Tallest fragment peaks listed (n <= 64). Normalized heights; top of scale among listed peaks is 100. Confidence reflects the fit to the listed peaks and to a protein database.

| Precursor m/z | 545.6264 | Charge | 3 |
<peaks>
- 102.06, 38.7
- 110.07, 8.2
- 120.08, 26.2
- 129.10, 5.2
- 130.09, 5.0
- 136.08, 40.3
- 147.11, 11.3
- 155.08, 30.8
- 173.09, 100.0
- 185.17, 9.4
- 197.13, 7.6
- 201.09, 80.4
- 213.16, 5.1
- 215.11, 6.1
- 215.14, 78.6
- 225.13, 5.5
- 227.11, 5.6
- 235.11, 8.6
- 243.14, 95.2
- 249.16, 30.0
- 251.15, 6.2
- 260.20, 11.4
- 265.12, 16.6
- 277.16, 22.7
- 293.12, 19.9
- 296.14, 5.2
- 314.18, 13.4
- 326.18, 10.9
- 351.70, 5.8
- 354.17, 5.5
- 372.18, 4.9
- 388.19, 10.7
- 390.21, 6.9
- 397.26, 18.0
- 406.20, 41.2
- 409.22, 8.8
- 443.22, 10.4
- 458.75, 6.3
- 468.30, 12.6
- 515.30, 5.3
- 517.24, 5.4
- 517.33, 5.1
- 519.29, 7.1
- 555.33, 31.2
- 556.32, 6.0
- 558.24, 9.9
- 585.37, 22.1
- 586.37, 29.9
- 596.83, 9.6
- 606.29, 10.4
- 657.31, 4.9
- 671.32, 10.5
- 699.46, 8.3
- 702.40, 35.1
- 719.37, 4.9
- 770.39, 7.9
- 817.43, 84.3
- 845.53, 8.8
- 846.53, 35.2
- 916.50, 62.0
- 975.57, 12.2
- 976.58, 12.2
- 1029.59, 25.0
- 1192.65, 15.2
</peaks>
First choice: AELEYLVDFSAHLK
Confidence: 99%
Modified residues: none
Formula: C76H115N17O23
Calculated monoisotopic mass: 1633.8352 Da
Mass error: +13.6 ppm
Bonds covered: 12 of 13
Protein: Ornithine carbamoyltransferase (argF, A0AAW8R9Z6)
Position in protein: 20-33
Organism: Carnobacterium divergens
Observed mass: 1633.857 Da
Matched peaks: a2 at 173.09, int. EL at 243.14, y7 at 817.43, b2 at 201.09, int. EL-CO at 215.14, y8 at 916.50, int. LEY at 406.20, Y immonium at 136.08, E immonium at 102.06, y6 at 702.40, y5 at 555.33, int. YL-CO at 249.16, F immonium at 120.08, y9 at 1029.59, int. YL at 277.16, int. EY at 293.12, y3 at 397.26, int. EY-CO at 265.12, y10 at 1192.65, b3 at 314.18, y4 at 468.30, y2 at 260.20, y1 at 147.11, int. LEY-H2O at 388.19, b4 at 443.22, b5 at 606.29, y10²⁺ at 596.83, int. LV-CO at 185.17, y7²⁺ at 409.22, int. FS at 235.11, H immonium at 110.07, int. LEYL at 519.29, y8²⁺ at 458.75, int. HL at 251.15, y6²⁺ at 351.70, int. EL-H2O at 225.13, int. ELE-H2O at 354.17, y9²⁺ at 515.30, int. SAH at 296.14, y1-H2O at 129.10, int. LV at 213.16, y1-NH3 at 130.09, b6 at 719.37, int. ELE at 372.18

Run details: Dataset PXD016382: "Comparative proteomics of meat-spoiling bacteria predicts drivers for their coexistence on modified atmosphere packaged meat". Sample details: material: bacterial cells; medium: meat simulation medium; time: exponential growth phase. The digest was prepared with trypsin. Mass spectrometer Q Exactive HF-X, fragmentation HCD.